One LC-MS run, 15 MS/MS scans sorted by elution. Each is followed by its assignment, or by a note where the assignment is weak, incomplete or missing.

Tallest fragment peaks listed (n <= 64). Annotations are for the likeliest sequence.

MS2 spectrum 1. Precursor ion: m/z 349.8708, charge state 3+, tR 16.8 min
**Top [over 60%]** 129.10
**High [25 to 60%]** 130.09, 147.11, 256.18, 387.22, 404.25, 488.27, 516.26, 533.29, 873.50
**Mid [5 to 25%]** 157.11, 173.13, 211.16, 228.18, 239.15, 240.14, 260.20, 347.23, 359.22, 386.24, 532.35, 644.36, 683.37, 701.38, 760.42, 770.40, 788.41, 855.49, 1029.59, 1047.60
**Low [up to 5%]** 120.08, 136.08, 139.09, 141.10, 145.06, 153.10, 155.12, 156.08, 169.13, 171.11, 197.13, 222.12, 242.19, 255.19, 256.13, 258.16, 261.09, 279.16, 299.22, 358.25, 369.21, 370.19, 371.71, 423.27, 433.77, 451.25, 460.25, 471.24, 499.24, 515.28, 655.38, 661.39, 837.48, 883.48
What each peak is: 120.08 = b(2)-NH3++, 129.10 = y(1)-H2O, 130.09 = y(1)-NH3, 145.06 = internal GS, 147.11 = y(1), 228.18 = a(2), 239.15 = b(2)-NH3, 242.19 = y(2)-H2O, 256.18 = b(2), 258.16 = y(5)-NH3++, 260.20 = y(2), 261.09 = internal ME, 347.23 = y(3), 359.22 = a(3), 369.21 = b(3)-H2O, 370.19 = b(3)-NH3, 386.24 = y(4)-H2O, 387.22 = b(3), 404.25 = y(4), 451.25 = b(8)++, 488.27 = a(4), 499.24 = b(4)-NH3, 516.26 = b(4), 532.35 = y(5), 644.36 = b(5), 661.39 = y(6), 683.37 = b(6)-H2O, 701.38 = b(6), 760.42 = a(7), 770.40 = b(7)-H2O, 788.41 = b(7), 883.48 = b(8)-H2O, 1047.60 = parent
Candidate: RVMEKGSLK [99%]
PTMs: none
Formula: C44H82N14O13S
Theoretical neutral mass: 1046.5906 Da

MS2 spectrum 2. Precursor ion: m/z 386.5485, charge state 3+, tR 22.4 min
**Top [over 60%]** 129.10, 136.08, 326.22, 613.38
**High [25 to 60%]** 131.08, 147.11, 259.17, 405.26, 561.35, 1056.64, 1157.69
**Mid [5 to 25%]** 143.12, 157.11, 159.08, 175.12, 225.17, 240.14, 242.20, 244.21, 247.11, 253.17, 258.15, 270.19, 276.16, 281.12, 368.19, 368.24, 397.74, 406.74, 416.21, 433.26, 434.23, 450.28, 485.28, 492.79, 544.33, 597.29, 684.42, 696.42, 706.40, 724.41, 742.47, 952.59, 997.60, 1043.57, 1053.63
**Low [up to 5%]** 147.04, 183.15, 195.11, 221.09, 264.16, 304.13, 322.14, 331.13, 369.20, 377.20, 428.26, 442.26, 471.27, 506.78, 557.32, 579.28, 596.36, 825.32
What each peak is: 129.10 = y(1)-H2O, 136.08 = imm(Y), 147.11 = y(1), 242.20 = a(2), 253.17 = b(2)-NH3, 258.15 = y(2)-H2O, 270.19 = b(2), 276.16 = y(2), 304.13 = internal YGT-H2O, 322.14 = internal YGT, 377.20 = y(3), 405.26 = a(3), 416.21 = y(4)-H2O, 433.26 = b(3), 434.23 = y(4), 544.33 = b(4)-NH3, 561.35 = b(4), 579.28 = y(5)-H2O, 597.29 = y(5), 696.42 = a(5), 706.40 = b(5)-H2O, 724.41 = b(5)
Candidate: RLYKYGTEK [99%]
PTMs: none
Formula: C53H84N14O15
Theoretical neutral mass: 1156.6241 Da

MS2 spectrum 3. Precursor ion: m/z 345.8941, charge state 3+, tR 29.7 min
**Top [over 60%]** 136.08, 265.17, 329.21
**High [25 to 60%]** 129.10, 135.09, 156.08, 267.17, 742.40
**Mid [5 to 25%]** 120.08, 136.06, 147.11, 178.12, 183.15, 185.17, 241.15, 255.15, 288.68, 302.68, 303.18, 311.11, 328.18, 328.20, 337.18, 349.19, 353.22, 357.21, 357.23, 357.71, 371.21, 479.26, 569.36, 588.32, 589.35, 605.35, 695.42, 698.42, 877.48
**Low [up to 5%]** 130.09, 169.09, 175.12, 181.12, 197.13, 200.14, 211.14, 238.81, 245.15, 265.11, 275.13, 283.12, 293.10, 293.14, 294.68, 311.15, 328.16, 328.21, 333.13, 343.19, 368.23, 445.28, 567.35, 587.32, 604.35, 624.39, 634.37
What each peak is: 156.08 = y(1), 211.14 = b(2)-NH3, 255.15 = y(2), 368.23 = y(3), 479.26 = y(4)-NH3, 624.39 = y(5), 695.42 = y(6)
Candidate: KVLAKQLVH [90%]
PTMs: none
Formula: C48H86N14O11
Theoretical neutral mass: 1034.6600 Da

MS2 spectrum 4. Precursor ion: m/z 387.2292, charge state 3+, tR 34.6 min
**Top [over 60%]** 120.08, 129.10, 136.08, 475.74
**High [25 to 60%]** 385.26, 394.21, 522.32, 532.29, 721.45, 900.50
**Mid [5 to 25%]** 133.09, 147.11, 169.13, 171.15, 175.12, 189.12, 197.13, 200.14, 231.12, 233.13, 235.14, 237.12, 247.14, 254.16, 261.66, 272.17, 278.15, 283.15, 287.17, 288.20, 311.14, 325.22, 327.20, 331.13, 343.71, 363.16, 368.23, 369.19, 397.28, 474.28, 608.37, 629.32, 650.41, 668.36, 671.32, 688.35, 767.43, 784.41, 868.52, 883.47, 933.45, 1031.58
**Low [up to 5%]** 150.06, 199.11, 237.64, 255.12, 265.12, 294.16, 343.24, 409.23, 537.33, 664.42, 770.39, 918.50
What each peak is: 120.08 = imm(F), 136.08 = imm(Y), 261.66 = y(4)++, 288.20 = y(2), 368.23 = y(3)-NH3, 385.26 = y(3), 522.32 = y(4), 650.41 = y(5), 721.45 = y(6), 868.52 = y(7), 1031.58 = y(8)
Candidate: KYFAKHPRL [99%]
PTMs: none
Formula: C56H86N16O11
Theoretical neutral mass: 1158.6662 Da

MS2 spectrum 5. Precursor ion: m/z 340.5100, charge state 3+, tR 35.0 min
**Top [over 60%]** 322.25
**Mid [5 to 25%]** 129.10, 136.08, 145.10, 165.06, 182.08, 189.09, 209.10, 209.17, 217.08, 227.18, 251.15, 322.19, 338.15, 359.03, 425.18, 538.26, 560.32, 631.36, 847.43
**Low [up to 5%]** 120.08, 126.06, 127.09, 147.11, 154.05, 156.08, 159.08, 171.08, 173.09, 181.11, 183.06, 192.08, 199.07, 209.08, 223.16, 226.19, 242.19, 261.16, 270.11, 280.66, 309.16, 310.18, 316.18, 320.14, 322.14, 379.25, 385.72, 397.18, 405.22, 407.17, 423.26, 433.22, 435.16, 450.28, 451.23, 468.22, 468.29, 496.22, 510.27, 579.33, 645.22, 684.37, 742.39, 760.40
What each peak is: 136.08 = imm(Y), 145.10 = a(2), 173.09 = b(2), 182.08 = y(1), 280.66 = y(4)++, 310.18 = y(2), 316.18 = y(5)++, 320.14 = internal EAH-H2O, 322.19 = internal AHL, 338.15 = internal EAH, 379.25 = internal HLK, 423.26 = y(3), 425.18 = internal SEAH, 450.28 = internal AHLK, 451.23 = y(8)-NH3++, 560.32 = y(4), 631.36 = y(5), 742.39 = y(6)-H2O, 760.40 = y(6), 847.43 = y(7)
Candidate: TASEAHLKY [99%]
PTMs: none
Formula: C45H70N12O15
Theoretical neutral mass: 1018.5084 Da

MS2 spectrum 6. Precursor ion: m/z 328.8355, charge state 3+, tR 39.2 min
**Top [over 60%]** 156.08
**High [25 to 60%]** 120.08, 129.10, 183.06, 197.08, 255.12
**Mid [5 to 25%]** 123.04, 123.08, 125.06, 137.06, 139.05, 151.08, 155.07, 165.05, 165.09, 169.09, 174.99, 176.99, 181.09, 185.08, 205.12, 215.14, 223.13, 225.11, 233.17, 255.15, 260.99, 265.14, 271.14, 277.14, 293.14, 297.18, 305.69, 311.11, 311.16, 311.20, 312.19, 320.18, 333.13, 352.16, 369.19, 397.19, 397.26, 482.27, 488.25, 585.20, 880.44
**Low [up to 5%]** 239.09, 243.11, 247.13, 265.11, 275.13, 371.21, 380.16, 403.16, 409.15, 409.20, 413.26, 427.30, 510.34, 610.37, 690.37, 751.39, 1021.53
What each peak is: 156.08 = y(1), 243.11 = b(4)-H2O++, 255.15 = y(2), 297.18 = y(5)-NH3++, 305.69 = y(5)++, 352.16 = y(3)-NH3, 369.19 = y(3), 371.21 = y(6)++, 482.27 = y(4), 610.37 = y(5)
Candidate: NEMKLNVH [99%]
PTMs: none
Formula: C41H69N13O13S
Theoretical neutral mass: 983.4859 Da

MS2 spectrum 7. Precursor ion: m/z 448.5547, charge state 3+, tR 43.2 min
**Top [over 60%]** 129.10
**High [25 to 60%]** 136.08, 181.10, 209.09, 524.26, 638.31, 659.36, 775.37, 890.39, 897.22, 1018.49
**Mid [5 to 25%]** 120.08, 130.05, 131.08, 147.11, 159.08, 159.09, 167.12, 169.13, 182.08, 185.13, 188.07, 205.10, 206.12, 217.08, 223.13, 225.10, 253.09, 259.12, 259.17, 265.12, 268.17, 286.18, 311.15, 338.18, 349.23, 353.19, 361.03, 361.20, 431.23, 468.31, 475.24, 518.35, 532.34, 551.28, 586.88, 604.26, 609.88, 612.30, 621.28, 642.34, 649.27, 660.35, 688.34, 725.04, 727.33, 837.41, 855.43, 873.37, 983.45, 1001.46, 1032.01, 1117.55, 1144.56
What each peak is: 136.08 = imm(Y), 159.09 = imm(W), 182.08 = y(1), 209.09 = b(2)-H2O, 311.15 = y(4)-NH3++, 338.18 = y(2), 524.26 = y(3), 551.28 = b(5)-H2O, 621.28 = y(4)-NH3, 638.31 = y(4), 688.34 = b(6)-H2O, 775.37 = y(5), 873.37 = y(6)-NH3, 890.39 = y(6), 1001.46 = y(7)-NH3, 1018.49 = y(7), 1117.55 = y(8)
Candidate: EPVKDHNWRY [99%]
PTMs: none
Formula: C61H86N18O17
Theoretical neutral mass: 1342.6418 Da

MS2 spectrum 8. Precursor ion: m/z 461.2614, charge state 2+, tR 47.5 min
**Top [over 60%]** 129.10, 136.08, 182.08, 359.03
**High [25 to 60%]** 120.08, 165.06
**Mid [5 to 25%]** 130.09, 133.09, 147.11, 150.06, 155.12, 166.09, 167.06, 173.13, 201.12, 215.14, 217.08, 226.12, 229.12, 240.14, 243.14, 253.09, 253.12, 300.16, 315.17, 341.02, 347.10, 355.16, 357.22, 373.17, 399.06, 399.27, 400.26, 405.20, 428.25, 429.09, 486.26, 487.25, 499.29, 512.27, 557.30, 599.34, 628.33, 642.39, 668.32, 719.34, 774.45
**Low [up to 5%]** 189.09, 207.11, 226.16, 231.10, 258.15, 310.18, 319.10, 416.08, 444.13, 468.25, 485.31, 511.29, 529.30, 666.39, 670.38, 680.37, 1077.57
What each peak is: none
Candidate: unknown

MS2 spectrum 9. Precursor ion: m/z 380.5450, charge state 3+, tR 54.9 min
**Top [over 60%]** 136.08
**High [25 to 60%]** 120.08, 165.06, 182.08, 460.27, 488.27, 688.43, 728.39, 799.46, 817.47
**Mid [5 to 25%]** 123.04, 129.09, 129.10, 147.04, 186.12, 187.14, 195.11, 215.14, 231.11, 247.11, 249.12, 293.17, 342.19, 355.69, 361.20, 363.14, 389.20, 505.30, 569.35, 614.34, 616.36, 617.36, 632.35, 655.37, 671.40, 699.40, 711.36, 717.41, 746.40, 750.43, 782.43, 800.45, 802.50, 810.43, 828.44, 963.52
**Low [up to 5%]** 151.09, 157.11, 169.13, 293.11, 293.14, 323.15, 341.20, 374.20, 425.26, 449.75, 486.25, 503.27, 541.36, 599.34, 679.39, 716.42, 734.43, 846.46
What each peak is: 120.08 = imm(F), 136.08 = imm(Y), 182.08 = y(1), 215.14 = a(2), 599.34 = b(5)-H2O, 679.39 = y(5), 750.43 = y(6)
Candidate: IEFARKNVY [90%]
PTMs: none
Formula: C53H82N14O14
Theoretical neutral mass: 1138.6135 Da

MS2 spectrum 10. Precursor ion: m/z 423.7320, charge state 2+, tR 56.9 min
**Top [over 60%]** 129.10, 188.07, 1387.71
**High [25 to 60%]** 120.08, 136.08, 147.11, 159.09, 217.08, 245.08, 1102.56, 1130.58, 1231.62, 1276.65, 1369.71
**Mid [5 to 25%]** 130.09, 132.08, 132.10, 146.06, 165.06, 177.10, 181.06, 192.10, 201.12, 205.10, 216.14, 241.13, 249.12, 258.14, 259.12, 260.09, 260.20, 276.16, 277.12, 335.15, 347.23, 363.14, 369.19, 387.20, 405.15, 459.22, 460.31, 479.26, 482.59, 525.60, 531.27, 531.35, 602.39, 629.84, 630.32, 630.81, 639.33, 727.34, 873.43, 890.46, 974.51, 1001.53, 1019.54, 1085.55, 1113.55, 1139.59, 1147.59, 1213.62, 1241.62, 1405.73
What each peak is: 132.10 = y(1), 217.08 = a(2), 245.08 = b(2), 260.20 = y(2), 347.23 = y(3), 460.31 = y(4), 531.35 = y(5), 602.39 = y(6)
Candidate: DEAAISKL [90%]
PTMs: none
Formula: C36H63N9O14
Theoretical neutral mass: 845.4494 Da

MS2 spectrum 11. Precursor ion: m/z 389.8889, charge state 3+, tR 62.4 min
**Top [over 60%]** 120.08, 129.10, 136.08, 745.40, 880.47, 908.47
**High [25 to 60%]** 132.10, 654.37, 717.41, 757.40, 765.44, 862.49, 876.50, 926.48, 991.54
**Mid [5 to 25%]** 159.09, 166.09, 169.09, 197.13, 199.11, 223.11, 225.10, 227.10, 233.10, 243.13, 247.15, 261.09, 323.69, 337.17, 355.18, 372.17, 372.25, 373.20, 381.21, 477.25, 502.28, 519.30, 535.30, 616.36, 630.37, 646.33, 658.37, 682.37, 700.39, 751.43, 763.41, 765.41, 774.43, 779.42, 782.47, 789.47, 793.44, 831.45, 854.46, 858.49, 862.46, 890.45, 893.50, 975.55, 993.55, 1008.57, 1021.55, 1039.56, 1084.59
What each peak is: none
Candidate: unidentified

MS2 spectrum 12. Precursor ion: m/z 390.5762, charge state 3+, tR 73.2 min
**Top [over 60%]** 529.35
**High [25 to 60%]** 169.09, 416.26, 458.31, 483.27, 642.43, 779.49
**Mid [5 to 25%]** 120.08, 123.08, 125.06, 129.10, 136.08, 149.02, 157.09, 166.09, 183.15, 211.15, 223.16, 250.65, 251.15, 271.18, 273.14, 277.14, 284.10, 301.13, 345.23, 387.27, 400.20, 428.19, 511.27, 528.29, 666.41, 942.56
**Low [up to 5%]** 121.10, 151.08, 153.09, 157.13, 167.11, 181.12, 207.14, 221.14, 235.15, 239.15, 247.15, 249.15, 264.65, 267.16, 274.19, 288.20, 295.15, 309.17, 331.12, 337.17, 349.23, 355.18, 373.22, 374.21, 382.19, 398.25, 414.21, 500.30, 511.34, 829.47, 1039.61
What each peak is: 136.08 = imm(Y), 211.15 = b(2)-NH3, 223.16 = internal HL-CO, 251.15 = internal HL, 264.65 = b(4)++, 271.18 = y(2)-NH3, 273.14 = internal YH-CO, 288.20 = y(2), 301.13 = internal YH, 373.22 = b(3)-H2O, 374.21 = b(3)-NH3, 387.27 = y(3), 398.25 = internal AAVR, 400.20 = internal VYH, 414.21 = internal YHL, 458.31 = y(4), 500.30 = a(4), 511.27 = b(4)-NH3, 528.29 = b(4), 529.35 = y(5), 642.43 = y(6), 779.49 = y(7), 942.56 = y(8)
Candidate: KVYHLAAVRL [99%]
PTMs: none
Formula: C55H92N16O12
Theoretical neutral mass: 1168.7081 Da

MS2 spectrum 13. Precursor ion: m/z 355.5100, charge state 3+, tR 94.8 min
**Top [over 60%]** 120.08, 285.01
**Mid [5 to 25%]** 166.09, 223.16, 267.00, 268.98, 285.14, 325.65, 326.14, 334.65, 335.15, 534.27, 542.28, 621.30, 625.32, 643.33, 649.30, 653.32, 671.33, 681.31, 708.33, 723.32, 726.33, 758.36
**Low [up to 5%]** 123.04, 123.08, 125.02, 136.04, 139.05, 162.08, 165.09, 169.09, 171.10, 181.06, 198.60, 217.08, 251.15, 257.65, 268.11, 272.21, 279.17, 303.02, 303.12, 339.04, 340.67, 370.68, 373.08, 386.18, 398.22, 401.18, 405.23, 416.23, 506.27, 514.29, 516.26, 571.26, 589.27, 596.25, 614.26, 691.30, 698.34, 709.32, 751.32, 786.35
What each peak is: 120.08 = imm(F), 166.09 = y(1), 217.08 = a(2), 279.17 = y(2), 386.18 = internal TFH, 398.22 = y(3)-H2O, 401.18 = b(3), 405.23 = internal RTF, 416.23 = y(3), 534.27 = internal ERTF, 542.28 = internal RTFH, 621.30 = a(5), 649.30 = b(5), 758.36 = a(6), 786.35 = b(6)
Candidate: DERTFHIF [98%]
PTMs: none
Formula: C49H69N13O14
Theoretical neutral mass: 1063.5087 Da

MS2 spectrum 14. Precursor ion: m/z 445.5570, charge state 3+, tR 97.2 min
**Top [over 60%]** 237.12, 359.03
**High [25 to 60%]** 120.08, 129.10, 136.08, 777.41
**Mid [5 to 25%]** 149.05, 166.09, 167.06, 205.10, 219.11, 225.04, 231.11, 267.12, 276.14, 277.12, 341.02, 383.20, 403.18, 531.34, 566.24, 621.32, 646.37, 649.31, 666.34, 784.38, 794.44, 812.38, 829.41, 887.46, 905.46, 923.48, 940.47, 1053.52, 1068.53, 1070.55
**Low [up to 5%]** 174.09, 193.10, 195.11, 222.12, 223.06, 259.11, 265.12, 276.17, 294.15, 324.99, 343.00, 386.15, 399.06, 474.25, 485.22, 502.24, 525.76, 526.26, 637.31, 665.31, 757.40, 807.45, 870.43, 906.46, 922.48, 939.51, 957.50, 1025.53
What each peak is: 120.08 = imm(F), 136.08 = imm(Y), 166.09 = y(1), 237.12 = a(2), 265.12 = b(2), 276.14 = y(2)-H2O, 277.12 = y(2)-NH3, 294.15 = y(2), 403.18 = internal MDR, 502.24 = internal MDRV, 531.34 = internal RVFK, 566.24 = internal YMDR, 807.45 = y(6)-NH3, 922.48 = y(7)-NH3, 939.51 = y(7), 1053.52 = y(8)-NH3, 1070.55 = y(8)
Candidate: TYMDRVFKQF [90%]
PTMs: none
Formula: C62H91N15O16S
Theoretical neutral mass: 1333.6489 Da

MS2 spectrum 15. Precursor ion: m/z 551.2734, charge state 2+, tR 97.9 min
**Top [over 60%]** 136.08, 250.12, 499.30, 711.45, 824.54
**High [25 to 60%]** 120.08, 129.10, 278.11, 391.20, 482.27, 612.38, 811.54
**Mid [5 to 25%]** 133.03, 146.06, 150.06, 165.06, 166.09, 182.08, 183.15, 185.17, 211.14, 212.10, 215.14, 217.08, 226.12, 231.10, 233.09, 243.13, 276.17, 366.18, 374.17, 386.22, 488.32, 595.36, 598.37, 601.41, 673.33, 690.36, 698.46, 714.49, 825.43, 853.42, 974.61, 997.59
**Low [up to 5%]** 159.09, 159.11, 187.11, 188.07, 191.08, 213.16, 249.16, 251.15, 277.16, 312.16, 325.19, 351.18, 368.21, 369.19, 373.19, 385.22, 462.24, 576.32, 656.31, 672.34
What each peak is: 136.08 = imm(Y), 150.06 = y(1), 212.10 = b(2), 325.19 = b(3), 462.24 = b(4), 672.34 = b(6)-H2O, 673.33 = b(6)-NH3, 690.36 = b(6), 825.43 = a(7), 853.42 = b(7)
Candidate: NPLHLDYVM [90%]
PTMs: none
Formula: C50H76N12O14S
Theoretical neutral mass: 1100.5325 Da
Looks chimeric with: NYLVLPNRI (2+), giving 278.11 = b(2), 391.20 = b(3), 499.30 = y(4), 612.38 = y(5), 711.45 = y(6), 824.54 = y(7)

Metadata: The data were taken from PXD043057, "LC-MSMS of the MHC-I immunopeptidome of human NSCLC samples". The sample under study is from Homo sapiens. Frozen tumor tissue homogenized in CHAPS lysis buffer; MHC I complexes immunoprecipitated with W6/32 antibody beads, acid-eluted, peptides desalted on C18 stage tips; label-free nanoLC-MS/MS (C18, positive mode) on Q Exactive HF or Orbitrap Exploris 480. Sample details: material: lung tumor tissue; clinical group: non-small cell lung carcinoma; extract: MHC class I immunoprecipitation (W6/32), eluted peptides. No enzymatic digestion preceded the measurement of these peptides.